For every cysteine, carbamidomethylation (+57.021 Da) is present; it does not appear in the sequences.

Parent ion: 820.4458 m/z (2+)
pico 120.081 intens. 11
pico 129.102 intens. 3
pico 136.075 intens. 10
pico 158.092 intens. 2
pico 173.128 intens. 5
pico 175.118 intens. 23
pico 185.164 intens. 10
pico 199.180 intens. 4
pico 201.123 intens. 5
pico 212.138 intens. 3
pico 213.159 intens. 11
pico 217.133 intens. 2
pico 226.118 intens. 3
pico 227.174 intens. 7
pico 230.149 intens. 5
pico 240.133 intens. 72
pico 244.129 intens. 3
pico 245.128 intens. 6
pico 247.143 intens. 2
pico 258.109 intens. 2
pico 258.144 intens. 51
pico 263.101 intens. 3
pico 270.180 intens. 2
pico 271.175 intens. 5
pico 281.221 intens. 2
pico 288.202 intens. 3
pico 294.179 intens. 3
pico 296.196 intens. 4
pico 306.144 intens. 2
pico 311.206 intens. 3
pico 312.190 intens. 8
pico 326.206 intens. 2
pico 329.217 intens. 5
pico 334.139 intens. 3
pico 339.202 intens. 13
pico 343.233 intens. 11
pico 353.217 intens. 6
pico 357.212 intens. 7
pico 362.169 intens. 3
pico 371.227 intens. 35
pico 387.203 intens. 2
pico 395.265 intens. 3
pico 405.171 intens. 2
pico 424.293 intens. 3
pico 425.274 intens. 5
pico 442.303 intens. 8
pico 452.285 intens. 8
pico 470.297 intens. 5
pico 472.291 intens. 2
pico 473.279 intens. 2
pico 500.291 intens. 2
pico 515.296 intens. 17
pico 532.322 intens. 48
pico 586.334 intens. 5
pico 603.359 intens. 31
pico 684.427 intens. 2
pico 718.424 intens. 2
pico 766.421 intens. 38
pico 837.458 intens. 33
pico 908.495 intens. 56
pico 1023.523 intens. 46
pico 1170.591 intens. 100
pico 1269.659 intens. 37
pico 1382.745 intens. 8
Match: GSILVFDAAYAPFIR [0.99]
Calculated mass: 1638.8770 Da
Mass error: +0.0 ppm
Share of listed intensity explained: 89%
Cleavages seen: 11 of 14
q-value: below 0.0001
From protein: Aminotransferase class I/classII large domain-containing protein (PHATRDRAFT_22909, B7G959)
Position in protein: 245-259
Organism: Phaeodactylum tricornutum
Neutral mass: 1638.877 Da
Matched peaks: 120.081 is immonium F, 136.075 is immonium Y, 158.092 is y1-NH3, 173.128 is internal-SI-CO, 175.118 is y1, 185.164 is internal-LV-CO, 199.180 is internal-IL-CO, 201.123 is internal-SI, 213.159 is internal-LV, 217.133 is internal-PF-CO, 227.174 is internal-IL, 230.149 is a3, 240.133 is b3-H2O, 245.128 is internal-PF, 247.143 is internal-VF, 258.109 is internal-DAA, 258.144 is b3, 263.101 is internal-FD, 271.175 is y2-NH3, 288.202 is y2, 306.144 is internal-AAY, 334.139 is internal-FDA, 343.233 is a4, 353.217 is b4-H2O, 362.169 is internal-VFD, 371.227 is b4, 442.303 is a5, 452.285 is b5-H2O, 470.297 is b5, 515.296 is y4-NH3, 532.322 is y4, 586.334 is y5-NH3, 603.359 is y5, 766.421 is y6, 837.458 is y7, 908.495 is y8, 1023.523 is y9, 1170.591 is y10, 1269.659 is y11, 1382.745 is y12

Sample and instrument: The sample analysed here came from Phaeodactylum tricornutum. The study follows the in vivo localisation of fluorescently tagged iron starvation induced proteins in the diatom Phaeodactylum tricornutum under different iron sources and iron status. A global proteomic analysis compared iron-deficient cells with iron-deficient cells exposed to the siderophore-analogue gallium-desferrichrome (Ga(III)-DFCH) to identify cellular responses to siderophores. Recorded for this sample: material: cells. The sample was digested using trypsin. Recorded on Q Exactive Plus.